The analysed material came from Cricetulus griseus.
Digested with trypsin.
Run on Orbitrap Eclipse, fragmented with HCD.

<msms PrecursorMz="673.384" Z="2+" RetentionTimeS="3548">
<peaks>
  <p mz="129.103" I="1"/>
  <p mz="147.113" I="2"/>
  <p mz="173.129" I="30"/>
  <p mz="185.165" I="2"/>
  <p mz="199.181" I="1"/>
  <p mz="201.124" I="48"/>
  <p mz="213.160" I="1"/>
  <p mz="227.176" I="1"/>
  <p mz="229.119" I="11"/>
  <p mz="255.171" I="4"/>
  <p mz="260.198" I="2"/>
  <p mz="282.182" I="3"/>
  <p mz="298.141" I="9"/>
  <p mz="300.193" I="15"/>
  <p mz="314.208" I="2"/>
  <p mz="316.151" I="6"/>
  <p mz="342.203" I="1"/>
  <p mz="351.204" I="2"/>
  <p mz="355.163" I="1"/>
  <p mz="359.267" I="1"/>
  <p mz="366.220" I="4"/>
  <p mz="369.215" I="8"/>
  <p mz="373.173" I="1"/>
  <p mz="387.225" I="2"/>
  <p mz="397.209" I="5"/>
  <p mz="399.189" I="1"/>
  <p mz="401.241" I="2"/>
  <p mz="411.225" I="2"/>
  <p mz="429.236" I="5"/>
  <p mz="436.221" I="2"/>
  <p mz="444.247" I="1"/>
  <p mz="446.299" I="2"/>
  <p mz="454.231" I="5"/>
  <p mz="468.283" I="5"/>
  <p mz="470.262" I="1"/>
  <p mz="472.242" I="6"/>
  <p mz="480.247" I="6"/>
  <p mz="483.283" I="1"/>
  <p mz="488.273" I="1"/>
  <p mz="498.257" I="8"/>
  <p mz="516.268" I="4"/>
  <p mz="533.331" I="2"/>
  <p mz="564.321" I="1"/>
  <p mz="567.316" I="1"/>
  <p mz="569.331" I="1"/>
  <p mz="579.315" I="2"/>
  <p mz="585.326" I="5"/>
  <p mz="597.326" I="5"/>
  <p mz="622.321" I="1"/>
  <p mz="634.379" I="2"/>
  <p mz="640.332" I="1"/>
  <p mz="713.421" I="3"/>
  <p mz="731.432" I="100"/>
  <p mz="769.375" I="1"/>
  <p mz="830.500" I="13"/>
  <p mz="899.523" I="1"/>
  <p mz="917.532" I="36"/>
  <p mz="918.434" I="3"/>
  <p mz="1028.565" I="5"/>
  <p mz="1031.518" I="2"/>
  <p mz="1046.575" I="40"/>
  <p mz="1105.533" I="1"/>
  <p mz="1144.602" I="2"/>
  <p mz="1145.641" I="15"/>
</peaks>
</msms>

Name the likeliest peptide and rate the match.
SLVESVPTSSVIK
Estimated confidence: 99%

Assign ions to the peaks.
129.103 is y(1)-H2O, 147.113 is y(1), 173.129 is a(2), 185.165 is internal LV-CO, 201.124 is b(2), 213.160 is internal LV, 229.119 is internal VE, 260.198 is y(2), 282.182 is b(3)-H2O, 298.141 is internal VES-H2O, 300.193 is b(3), 316.151 is internal VES, 342.203 is internal LVE, 359.267 is y(3), 366.220 is y(7)++, 373.173 is internal PTSS, 387.225 is internal SSVI, 401.241 is a(4), 411.225 is b(4)-H2O, 429.236 is b(4), 446.299 is y(4), 472.242 is internal PTSSV, 488.273 is a(5), 498.257 is b(5)-H2O, 516.268 is b(5), 533.331 is y(5), 564.321 is y(11)-H2O++, 585.326 is internal PTSSVI, 597.326 is b(6)-H2O, 634.379 is y(6), 713.421 is y(7)-H2O, 731.432 is y(7), 830.500 is y(8), 899.523 is y(9)-H2O, 917.532 is y(9), 1028.565 is y(10)-H2O, 1046.575 is y(10), 1145.641 is y(11)

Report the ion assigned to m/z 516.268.
m/z 516.268 is identified as b(5), representing the first 5 residues (SLVES), charge 1+.